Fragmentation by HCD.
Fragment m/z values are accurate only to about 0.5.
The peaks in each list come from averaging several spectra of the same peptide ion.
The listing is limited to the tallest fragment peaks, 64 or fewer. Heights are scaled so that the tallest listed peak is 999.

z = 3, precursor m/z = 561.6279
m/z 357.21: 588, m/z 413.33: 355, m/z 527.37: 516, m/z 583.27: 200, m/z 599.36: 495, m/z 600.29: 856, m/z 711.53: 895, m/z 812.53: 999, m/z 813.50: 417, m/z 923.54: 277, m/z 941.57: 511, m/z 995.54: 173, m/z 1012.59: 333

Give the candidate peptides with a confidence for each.
- NELNEAAETLANFL[Label:13C(6)]K [very high, 99%]

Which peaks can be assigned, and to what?
413.33 -> y3 | 527.37 -> y4 | 711.53 -> y6 | 812.53 -> y7 | 941.57 -> y8 | 1012.59 -> y9 | 357.21 -> b3 | 600.29 -> b5 | 923.54 -> y8-H2O | 995.54 -> y9-NH3 | 583.27 -> b5-NH3 | 813.50 -> y7 isotope

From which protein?
Phosphoheptose isomerase (gmhA, P63224), residues 8 to 22.